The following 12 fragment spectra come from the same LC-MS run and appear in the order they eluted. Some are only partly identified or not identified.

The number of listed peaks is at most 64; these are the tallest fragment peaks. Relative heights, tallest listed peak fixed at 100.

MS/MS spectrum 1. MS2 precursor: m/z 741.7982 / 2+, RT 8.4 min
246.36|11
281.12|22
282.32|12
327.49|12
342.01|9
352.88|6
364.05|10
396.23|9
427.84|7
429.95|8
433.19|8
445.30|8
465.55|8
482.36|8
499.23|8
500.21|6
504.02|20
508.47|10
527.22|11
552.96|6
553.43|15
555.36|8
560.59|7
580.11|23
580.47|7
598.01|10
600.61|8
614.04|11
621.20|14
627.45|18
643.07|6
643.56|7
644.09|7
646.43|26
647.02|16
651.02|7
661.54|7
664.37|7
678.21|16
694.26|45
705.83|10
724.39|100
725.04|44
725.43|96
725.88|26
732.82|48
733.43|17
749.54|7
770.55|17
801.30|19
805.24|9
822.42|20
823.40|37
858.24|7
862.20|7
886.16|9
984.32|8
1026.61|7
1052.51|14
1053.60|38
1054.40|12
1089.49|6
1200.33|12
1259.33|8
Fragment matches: 342.01 b3-NH3, 527.22 y9 2+, 580.11 y5, 627.45 y11 2+, 694.26 y6, 732.82 parent-H2O 2+, 805.24 y7-NH3, 822.42 y7, 1053.60 y9
ID: QTEAC[Carbamidomethyl]AQNGDC[Carbamidomethyl]TK - favoured

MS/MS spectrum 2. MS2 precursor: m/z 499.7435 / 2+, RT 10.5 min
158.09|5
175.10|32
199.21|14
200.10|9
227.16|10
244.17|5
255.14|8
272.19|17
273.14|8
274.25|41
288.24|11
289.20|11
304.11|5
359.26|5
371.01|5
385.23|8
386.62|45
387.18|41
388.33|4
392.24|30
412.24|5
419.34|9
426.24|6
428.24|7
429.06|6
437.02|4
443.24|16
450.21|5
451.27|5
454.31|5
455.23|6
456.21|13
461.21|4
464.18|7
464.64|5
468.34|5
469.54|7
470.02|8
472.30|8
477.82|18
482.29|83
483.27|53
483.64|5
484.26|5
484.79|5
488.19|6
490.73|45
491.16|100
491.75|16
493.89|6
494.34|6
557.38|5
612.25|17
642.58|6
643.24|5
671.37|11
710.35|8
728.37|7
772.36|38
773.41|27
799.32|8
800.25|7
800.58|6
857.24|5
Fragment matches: 158.09 y1-NH3, 175.10 y1, 199.21 a2, 227.16 b2, 272.19 y2-NH3, 359.26 a3, 386.62 y6 2+, 387.18 b3, 388.33 b3 13C, 426.24 y3, 443.24 y7 2+, 483.27 y4, 488.19 a4, 491.16 parent-H2O 2+, 612.25 y5, 710.35 b6, 772.36 y6
ID: LLC[Carbamidomethyl]EGHNR - secure
Mods: carbamidomethylation on C3 | Error: -3.9 ppm | Bonds covered: 7 of 7 | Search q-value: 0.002 | Organism: Prymnesium parvum | Residues the ladder does not order: none

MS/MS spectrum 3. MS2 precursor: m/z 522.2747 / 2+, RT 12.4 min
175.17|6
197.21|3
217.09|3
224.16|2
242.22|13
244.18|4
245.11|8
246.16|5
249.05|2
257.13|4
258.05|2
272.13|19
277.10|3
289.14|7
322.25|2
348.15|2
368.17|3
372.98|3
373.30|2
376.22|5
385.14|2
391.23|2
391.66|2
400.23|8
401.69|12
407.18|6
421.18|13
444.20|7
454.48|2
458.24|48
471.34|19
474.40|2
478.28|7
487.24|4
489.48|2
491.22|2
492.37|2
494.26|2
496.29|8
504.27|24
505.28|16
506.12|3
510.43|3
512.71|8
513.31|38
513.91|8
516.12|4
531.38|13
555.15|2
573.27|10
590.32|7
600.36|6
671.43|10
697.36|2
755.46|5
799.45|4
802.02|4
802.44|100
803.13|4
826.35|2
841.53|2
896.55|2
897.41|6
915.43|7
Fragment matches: nothing assigned
ID: no confident match

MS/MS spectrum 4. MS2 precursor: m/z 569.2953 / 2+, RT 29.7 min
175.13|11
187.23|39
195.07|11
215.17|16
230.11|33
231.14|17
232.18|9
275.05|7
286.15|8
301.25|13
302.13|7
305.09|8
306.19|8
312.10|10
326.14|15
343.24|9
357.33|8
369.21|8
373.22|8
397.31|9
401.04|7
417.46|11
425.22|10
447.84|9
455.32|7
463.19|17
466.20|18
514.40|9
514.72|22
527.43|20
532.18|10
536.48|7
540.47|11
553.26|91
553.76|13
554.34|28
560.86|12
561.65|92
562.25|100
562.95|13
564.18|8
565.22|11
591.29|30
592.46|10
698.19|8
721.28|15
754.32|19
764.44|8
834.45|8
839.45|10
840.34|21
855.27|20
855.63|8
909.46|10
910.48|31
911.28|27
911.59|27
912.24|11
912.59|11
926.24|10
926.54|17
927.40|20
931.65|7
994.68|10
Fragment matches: nothing assigned
ID: no confident match

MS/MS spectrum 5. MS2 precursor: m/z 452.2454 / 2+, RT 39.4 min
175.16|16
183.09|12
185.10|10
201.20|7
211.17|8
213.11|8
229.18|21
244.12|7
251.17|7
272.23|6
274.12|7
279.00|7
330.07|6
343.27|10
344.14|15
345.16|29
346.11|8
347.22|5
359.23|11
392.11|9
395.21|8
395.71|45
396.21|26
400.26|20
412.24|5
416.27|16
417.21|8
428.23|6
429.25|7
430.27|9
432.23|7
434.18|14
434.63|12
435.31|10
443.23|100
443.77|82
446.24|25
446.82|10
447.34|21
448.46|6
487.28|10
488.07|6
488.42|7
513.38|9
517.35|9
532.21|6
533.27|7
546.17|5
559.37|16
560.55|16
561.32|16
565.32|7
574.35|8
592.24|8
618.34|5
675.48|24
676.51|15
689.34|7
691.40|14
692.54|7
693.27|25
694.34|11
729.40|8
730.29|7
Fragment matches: 175.16 y1, 201.20 a2, 211.17 b2-H2O, 229.18 b2, 345.16 y3, 395.71 y8 2+, 416.27 y4, 443.23 parent-H2O 2+, 487.28 y5, 559.37 b6, 574.35 y6, 675.48 y7, 729.40 b8
ID: IDTSAAGLR - probable
Mods: none | Error: -6.5 ppm | Bonds covered: 7 of 8 | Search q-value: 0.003 | Organism: Prymnesium parvum | Residues the ladder does not order: G7-L8

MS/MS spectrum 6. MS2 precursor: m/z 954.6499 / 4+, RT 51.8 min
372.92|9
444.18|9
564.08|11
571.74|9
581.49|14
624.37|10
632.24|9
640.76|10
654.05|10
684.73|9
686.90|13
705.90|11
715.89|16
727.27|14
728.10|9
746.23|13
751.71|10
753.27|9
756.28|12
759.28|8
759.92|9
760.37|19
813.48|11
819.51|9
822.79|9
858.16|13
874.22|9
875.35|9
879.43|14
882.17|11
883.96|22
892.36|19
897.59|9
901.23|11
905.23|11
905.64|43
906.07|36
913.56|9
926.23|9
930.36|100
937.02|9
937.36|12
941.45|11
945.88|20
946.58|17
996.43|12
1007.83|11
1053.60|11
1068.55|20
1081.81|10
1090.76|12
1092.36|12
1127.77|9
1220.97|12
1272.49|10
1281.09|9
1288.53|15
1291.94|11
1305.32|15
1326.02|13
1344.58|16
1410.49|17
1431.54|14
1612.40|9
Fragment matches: nothing assigned
ID: unidentified

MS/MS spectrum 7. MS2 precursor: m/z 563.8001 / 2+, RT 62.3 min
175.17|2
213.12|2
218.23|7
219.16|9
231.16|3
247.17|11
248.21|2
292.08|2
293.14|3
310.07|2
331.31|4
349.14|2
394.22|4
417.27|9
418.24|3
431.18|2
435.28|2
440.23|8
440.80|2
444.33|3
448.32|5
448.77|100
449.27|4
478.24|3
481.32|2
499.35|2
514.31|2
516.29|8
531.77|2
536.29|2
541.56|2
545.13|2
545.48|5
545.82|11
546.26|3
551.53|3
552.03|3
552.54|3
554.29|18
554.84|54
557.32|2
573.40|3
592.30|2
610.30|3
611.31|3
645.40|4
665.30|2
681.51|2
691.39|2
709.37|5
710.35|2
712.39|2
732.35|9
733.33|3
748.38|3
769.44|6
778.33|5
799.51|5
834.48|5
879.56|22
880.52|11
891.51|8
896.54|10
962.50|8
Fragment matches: 218.23 y2, 231.16 b2, 310.07 b3-H2O, 331.31 y3, 444.33 y4, 448.77 y8 2+, 499.35 y9 2+, 536.29 b5-H2O, 554.29 b5, 554.84 parent-H2O 2+, 573.40 y5, 665.30 b6-H2O, 778.33 b7-H2O, 799.51 y7, 879.56 y8-NH3, 880.52 y8-NH3 13C, 891.51 b8-H2O, 896.54 y8, 962.50 b9-H2O
ID: ETPPEELLAK - probable
Mods: none | Error: -5.4 ppm | Bonds covered: 7 of 9 | Residues the ladder does not order: P4-E5, A9-K10

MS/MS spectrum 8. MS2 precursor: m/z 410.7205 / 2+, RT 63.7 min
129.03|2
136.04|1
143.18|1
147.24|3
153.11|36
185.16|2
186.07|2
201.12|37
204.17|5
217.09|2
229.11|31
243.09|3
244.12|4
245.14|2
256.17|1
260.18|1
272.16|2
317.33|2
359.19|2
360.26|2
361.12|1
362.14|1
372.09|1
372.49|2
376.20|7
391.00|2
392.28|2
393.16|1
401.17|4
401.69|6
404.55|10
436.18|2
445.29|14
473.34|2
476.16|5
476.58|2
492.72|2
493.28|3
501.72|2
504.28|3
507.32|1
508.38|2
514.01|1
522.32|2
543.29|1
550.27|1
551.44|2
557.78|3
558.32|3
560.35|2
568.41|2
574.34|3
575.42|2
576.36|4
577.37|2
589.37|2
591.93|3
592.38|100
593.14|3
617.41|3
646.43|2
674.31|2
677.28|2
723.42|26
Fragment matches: nothing assigned
ID: none found

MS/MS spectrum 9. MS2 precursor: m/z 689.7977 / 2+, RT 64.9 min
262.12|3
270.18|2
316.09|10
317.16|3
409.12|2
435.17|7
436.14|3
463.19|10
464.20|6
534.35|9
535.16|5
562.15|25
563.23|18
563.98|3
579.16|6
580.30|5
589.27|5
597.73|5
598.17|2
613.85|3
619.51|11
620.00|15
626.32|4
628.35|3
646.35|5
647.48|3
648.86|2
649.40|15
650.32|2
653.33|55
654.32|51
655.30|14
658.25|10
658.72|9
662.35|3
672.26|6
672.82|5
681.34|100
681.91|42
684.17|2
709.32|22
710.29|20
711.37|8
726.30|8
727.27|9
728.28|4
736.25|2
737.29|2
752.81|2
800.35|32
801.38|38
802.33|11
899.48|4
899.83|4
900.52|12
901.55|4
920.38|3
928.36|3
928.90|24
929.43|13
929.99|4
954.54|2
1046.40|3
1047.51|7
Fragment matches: nothing assigned
ID: unidentified

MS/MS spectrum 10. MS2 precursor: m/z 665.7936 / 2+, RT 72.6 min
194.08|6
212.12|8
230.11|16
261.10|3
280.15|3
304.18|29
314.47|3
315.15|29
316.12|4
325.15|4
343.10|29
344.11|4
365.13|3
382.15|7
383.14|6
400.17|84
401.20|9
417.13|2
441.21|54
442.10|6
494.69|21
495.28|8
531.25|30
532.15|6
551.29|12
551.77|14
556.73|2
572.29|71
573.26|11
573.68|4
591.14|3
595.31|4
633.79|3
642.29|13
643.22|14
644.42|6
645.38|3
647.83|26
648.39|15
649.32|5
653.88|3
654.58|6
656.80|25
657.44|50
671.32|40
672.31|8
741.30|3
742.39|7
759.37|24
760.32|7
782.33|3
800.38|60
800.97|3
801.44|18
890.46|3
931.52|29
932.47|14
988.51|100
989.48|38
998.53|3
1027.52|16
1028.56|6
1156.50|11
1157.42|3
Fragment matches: nothing assigned
ID: not identified

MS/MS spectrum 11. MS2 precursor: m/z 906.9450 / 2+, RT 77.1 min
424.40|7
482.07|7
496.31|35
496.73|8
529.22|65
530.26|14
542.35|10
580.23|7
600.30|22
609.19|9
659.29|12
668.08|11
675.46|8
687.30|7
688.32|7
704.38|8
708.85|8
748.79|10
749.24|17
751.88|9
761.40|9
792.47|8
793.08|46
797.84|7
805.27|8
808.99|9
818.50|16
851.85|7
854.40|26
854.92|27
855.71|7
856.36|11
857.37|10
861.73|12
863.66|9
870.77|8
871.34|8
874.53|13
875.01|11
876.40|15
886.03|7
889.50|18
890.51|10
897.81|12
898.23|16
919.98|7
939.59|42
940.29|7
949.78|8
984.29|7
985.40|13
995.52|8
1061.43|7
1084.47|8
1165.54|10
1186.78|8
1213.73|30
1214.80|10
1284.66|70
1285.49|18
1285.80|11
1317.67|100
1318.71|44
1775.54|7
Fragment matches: 529.22 y4, 530.26 y4 13C, 600.30 y5, 854.40 b15 2+, 898.23 parent-H2O 2+, 1084.47 y9, 1213.73 b11, 1214.80 b11 13C, 1284.66 b12, 1285.49 b12 13C
ID: VSARPAFQEQVAPYYS - favoured

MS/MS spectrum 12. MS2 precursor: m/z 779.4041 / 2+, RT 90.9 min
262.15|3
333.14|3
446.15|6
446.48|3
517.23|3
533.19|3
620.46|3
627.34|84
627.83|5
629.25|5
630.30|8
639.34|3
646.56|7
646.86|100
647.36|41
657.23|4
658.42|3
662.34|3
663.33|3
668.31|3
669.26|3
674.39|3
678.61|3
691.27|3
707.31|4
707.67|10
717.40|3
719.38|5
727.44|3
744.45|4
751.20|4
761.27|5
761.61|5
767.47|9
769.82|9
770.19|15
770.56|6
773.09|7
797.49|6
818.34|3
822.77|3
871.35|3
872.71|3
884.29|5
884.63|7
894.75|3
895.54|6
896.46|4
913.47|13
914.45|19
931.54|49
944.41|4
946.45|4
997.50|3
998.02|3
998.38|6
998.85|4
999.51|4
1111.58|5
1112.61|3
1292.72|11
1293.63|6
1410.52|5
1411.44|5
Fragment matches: nothing assigned
ID: unknown

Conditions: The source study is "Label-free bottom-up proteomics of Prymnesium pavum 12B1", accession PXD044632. Material from Prymnesium parvum was analysed. Sample conditions: strain: 12B1; material: lyophilized cell pellet; extract: tryptic peptides (urea/SDS lysate). Enzyme used for proteolysis: trypsin. Precursors were fragmented using CID; instrument: Orbitrap Fusion. MS2 resolution: low (0.5 m/z tolerance).